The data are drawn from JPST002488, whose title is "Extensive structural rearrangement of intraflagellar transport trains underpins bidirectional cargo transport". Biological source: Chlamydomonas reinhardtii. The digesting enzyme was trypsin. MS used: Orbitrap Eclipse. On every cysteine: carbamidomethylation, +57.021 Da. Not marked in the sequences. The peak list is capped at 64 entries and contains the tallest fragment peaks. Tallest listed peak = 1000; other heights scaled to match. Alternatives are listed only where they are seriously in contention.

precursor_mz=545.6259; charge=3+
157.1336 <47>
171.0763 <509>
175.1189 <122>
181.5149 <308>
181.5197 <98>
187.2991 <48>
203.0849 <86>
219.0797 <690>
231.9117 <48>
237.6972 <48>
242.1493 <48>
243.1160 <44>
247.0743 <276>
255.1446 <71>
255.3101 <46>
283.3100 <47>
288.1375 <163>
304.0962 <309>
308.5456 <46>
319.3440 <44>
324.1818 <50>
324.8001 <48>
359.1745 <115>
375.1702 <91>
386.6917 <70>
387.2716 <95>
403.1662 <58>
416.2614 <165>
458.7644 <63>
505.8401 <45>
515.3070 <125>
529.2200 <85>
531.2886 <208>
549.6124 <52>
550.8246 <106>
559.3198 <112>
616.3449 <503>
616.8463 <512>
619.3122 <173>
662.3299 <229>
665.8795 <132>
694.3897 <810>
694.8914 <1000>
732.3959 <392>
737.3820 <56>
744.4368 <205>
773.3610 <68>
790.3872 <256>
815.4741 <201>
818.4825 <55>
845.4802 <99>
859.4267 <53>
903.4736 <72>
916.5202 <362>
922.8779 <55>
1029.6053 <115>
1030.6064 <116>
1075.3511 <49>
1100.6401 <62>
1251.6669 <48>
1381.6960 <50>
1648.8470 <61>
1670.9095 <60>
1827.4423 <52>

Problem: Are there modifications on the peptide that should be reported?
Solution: Yes. To be listed: oxidation on M1.

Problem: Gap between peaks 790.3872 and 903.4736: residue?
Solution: With a residue mass of 113.0841, leucine or isoleucine (L/I) matches the gap of 113.0864.

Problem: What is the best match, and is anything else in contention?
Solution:
  M(+15.99)KTELLIQMDGLAR - firm

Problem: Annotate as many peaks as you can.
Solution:
175.1189	y1
359.1745	b3-H2O
386.6917	y7-H2O²⁺
416.2614	y4
531.2886	y5
619.3122	b5
662.3299	y6
732.3959	b6
773.3610	y7-NH3
790.3872	y7
845.4802	b7
903.4736	y8
Likely co-fragmented peptide: DMGVMAITAGKGDVIR (3+), giving b2 247.0743, b3 304.0962, y3 387.2716, b4 403.1662, y5 559.3198, y7 744.4368, y8 815.4741, y9 916.5202, y10 1029.6053, y11 1100.6401